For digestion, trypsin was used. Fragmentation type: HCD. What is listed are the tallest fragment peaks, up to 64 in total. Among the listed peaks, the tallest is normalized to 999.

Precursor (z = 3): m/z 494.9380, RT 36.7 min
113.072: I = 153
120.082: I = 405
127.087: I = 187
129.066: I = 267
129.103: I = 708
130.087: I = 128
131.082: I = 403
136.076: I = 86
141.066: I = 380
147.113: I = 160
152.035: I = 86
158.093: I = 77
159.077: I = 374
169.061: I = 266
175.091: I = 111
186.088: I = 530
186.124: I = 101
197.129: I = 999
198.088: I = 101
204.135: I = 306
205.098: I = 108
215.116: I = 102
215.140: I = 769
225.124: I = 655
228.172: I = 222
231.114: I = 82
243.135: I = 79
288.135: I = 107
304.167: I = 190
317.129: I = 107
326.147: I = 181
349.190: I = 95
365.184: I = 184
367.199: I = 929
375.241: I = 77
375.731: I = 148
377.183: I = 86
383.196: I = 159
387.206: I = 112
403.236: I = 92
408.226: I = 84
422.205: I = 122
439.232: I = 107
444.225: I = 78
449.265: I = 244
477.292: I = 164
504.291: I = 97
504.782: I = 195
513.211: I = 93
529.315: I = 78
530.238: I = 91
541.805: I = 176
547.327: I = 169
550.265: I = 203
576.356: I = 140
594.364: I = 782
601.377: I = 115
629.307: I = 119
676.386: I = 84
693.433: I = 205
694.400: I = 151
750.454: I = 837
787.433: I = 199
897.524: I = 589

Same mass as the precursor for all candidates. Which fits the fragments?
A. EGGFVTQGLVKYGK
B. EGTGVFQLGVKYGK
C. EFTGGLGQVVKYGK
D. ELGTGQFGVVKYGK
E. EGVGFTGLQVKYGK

ELGTGQFGVVKYGK, option D.

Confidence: 99%
Assignments: 120.082 (imm. F) | 129.103 (y1-H2O) | 130.087 (y1-NH3) | 131.082 (int. GT-CO) | 136.076 (imm. Y) | 141.066 (int. GT-H2O) | 147.113 (y1) | 158.093 (int. GQ-CO) | 159.077 (int. GT) | 186.088 (int. GQ) | 186.124 (y2-H2O) | 204.135 (y2) | 205.098 (int. FG) | 215.140 (a2) | 225.124 (b2-H2O) | 228.172 (int. VK) | 243.135 (b2) | 304.167 (int. FGV) | 349.190 (y3-H2O) | 367.199 (y3) | 375.731 (y7²⁺) | 383.196 (b4-H2O) | 403.236 (int. FGVV) | 449.265 (y8²⁺) | 504.782 (y9-NH3²⁺) | 541.805 (y10²⁺) | 594.364 (y5) | 693.433 (y6) | 750.454 (y7) | 897.524 (y8)